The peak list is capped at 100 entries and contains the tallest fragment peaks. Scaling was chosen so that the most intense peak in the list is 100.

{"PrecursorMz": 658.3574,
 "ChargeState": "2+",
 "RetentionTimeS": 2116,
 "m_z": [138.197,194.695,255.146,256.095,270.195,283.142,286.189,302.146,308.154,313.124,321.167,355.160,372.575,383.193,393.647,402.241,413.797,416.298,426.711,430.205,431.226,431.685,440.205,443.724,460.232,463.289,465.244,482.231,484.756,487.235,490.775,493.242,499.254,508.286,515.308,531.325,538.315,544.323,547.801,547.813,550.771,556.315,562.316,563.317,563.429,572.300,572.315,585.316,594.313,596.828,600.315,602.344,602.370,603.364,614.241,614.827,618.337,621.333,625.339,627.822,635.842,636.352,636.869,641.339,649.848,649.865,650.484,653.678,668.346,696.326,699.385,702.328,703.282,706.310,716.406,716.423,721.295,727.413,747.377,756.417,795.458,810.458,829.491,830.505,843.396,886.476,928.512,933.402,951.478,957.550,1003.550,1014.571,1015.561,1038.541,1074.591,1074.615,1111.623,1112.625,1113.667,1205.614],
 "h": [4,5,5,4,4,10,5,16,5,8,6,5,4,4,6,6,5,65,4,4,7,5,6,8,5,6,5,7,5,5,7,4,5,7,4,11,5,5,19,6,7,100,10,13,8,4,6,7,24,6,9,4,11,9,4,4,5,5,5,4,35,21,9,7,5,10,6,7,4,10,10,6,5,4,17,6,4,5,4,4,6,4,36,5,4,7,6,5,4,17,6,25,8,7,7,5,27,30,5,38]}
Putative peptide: (+57.02)-FPGQLNADLRK
Assignment confidence: highly likely
Modifications: carbamidomethylation on the N-terminus; Molecular formula: C58H94N18O17; Monoisotopic mass: 1314.7044 Da; Precursor mass error: -3.2 ppm; Intensity explained: 43%; Bonds covered: 9 of 10; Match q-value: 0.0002; Observed mass: 1314.700 Da; Residues whose order the peaks leave open: L9-R10
Annotation: 416.298 = y3; 531.325 = y4; 602.370 = y5; 716.406 = y6; 829.491 = y7; 957.550 = y8; 1014.571 = y9; 1111.623 = y10; 556.315 = y10++; 302.146 = b2; 487.235 = b4; 600.315 = b5; 585.316 = b10++; 286.189 = y2-NH3; 699.385 = y6-NH3; 547.801 = y10-NH3++; 649.848 = prec-NH3++; 283.142 = PGQ internal; 1112.625 = y10 isotope

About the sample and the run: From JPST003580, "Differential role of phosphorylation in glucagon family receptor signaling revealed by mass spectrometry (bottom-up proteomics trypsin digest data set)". Taxon: Homo sapiens. The proteins were cleaved with trypsin.